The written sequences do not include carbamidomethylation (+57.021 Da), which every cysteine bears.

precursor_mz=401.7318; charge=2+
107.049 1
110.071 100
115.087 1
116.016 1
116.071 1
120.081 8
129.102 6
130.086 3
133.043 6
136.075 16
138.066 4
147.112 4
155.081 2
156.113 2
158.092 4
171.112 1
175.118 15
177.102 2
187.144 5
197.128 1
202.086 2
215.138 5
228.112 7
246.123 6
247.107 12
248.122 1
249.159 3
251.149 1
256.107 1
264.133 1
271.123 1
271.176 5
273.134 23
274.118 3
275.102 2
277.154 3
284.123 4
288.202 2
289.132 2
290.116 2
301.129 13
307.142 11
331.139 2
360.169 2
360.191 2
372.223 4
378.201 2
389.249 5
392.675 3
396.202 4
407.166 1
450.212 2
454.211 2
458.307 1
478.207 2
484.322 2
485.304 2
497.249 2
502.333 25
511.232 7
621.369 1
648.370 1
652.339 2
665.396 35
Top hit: none found

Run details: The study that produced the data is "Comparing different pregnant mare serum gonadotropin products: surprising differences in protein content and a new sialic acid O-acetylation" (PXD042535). In terms of species, the sample is from Equus caballus. Conditions of this sample: material: pregnant mare serum gonadotropin product; product: company D. Protease used: trypsin. Recorded on Q Exactive.